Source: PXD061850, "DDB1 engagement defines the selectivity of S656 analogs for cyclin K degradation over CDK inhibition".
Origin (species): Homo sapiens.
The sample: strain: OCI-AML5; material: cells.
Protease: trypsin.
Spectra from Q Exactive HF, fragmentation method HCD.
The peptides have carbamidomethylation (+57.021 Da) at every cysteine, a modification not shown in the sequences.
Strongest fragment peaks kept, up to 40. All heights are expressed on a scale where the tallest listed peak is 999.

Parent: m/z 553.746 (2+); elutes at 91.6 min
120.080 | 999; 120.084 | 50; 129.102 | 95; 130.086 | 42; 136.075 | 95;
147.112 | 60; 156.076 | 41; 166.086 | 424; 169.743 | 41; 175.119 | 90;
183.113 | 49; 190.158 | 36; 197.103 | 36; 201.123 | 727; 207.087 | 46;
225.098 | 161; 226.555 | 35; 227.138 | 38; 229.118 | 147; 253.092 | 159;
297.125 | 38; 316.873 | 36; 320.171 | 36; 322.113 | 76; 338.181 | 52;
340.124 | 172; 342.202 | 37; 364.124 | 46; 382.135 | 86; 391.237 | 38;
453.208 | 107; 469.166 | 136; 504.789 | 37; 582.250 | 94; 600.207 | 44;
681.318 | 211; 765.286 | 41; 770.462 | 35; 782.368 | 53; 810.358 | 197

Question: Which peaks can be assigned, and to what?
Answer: F immonium at 120.080, y1 at 166.086, internal SH-CO at 197.103, a2 at 201.123, internal SH-H2O at 207.087, internal SH at 225.098, b2 at 229.118, internal HD at 253.092, y2 at 297.125, internal ISH-H2O at 320.171, internal SHD-H2O at 322.113, internal ISH at 338.181, internal SHD at 340.124, b3 at 342.202, internal HDE-H2O at 364.124, internal HDE at 382.135, internal ISHD at 453.208, internal SHDE at 469.166, b6 at 681.318, y6 at 765.286, a7 at 782.368, b7 at 810.358

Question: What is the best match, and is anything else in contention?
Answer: {"DLISHDEMF": "98%"}

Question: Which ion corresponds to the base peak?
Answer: Assignment for m/z 120.080: F immonium, i.e. the immonium ion of phenylalanine.